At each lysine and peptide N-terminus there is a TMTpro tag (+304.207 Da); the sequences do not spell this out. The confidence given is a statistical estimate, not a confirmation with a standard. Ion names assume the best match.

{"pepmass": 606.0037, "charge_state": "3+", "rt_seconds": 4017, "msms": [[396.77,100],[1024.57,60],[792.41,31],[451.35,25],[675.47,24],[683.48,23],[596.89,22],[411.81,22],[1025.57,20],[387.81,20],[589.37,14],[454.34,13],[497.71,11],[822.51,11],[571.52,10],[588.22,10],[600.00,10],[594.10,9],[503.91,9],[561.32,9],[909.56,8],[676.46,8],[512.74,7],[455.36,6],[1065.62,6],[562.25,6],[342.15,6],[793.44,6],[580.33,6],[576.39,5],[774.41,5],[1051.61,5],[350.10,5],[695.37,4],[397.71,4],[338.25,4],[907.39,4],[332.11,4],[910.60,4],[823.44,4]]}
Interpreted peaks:
451.35 → y1 +K
580.33 → y2 +E
695.37 → y3 +D
792.41 → y4 +P
396.77 → y4²⁺
907.39 → y5 +D
454.34 → y5²⁺
497.71 → y6²⁺ +S
571.52 → y7²⁺ +F
576.39 → b3 +TVA
675.47 → b4 +V
822.51 → b5 +F
411.81 → b5²⁺
909.56 → b6 +S
1024.57 → b7 +D
512.74 → b7²⁺
561.32 → b8²⁺ +P
683.48 → b10²⁺ +DE
774.41 → y4-H2O
503.91 → b7-H2O²⁺
600.00 → p-H2O³⁺
676.46 → b4 iso1
793.44 → y4 iso1
823.44 → b5 iso1
910.60 → b6 iso1
1025.57 → b7 iso1
Possible identities:
1) TVAVFSDPDEK: 99%
Share of listed intensity explained: 78% | Measured neutral mass: 1814.989 Da

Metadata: Sample from Drosophila melanogaster. The sample: material: larval brain; extract: streptavidin pull-down of biotinylated proteins. The protease here was trypsin. Spectra from Orbitrap Fusion Lumos, fragmentation method CID. Fragment masses are of low resolution, good to about 0.5 m/z.